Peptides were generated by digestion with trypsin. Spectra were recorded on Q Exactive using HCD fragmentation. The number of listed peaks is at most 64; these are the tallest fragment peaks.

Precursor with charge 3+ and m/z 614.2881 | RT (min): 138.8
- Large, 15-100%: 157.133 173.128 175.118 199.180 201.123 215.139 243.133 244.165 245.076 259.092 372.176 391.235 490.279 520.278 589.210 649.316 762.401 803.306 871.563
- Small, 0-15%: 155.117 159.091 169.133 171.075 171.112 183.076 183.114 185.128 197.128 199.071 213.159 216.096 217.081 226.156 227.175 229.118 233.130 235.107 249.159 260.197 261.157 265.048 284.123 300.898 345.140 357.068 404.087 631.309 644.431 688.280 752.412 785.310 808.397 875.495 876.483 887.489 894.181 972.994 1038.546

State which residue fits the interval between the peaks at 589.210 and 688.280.
Measured gap 99.070 versus residue mass 99.068: a match to valine (V).

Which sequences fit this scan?
NTEEDVDYILEEFPK (99%)

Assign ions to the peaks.
* 244.165 = y2+
* 391.235 = y3+
* 520.278 = y4+
* 649.316 = y5+
* 762.401 = y6+
* 875.495 = y7+
* 1038.546 = y8+
* 216.096 = b2+
* 345.140 = b3+
* 589.210 = b5+
* 688.280 = b6+
* 803.306 = b7+
* 226.156 = y2-H2O+
* 631.309 = y5-H2O+
* 199.071 = b2-NH3+
* 199.180 = IL-CO internal
* 215.139 = LE-CO internal
* 217.081 = ED-CO internal
* 227.175 = IL internal
* 243.133 = LE internal
* 245.076 = ED internal
* 259.092 = EE internal
* 372.176 = LEE internal

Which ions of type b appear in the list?
b2, b3, b5, b6 and b7.

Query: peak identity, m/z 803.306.
That peak, m/z 803.306, is b7+: the first 7 residues (NTEEDVD), charge 1+.

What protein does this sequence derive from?
cysteine desulfurase (nifS2, O66947), residues 368 to 382.

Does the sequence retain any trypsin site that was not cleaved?
Missed cleavages: none.